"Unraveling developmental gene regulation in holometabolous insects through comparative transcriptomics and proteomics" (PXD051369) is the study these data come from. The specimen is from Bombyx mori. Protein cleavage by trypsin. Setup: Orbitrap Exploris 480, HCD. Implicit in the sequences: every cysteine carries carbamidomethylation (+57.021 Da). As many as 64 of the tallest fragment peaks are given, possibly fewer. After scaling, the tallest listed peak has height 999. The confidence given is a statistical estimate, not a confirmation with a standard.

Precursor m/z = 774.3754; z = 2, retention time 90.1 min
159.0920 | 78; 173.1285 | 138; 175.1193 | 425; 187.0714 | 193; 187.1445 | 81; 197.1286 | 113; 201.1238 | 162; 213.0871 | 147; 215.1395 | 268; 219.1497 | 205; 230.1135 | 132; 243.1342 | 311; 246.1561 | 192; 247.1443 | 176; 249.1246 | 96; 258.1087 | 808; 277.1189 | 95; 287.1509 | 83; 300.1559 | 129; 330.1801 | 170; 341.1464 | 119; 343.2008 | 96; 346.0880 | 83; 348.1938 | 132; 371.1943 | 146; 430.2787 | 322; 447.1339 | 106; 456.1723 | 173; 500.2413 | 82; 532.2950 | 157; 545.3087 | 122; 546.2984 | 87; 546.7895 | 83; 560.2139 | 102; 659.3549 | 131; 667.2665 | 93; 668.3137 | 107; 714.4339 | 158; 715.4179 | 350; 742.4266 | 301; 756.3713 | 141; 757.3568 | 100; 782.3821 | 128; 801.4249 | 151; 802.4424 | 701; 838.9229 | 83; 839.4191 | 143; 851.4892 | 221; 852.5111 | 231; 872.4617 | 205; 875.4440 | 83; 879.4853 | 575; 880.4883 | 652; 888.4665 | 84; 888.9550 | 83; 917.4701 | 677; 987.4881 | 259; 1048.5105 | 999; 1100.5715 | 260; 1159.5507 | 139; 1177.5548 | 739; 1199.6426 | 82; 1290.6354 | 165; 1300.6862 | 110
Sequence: AGELEMDSGLDALAR
ID confidence: 0.99
PTMs: none; Precursor mass error: +4.2 ppm; Matched intensity: 50%; Protein: EF-hand domain-containing protein (A0A8R1WK95); Protein positions: 116-130; Precursor neutral mass: 1546.736 Da; Order taken from the database: A1-E3, G9-L10, A12-L13
Marked peaks:
* 175.1193 = y1
* 187.0714 = int(GE)
* 215.1395 = int(EL-CO)
* 230.1135 = a3
* 243.1342 = int(EL)
* 246.1561 = y2
* 258.1087 = b3
* 300.1559 = int(GEL)
* 343.2008 = a4
* 371.1943 = b4
* 430.2787 = y4
* 500.2413 = b5
* 545.3087 = y5
* 715.4179 = y7
* 802.4424 = y8
* 917.4701 = y9
* 1048.5105 = y10
* 1159.5507 = y11-H2O
* 1177.5548 = y11
* 1290.6354 = y12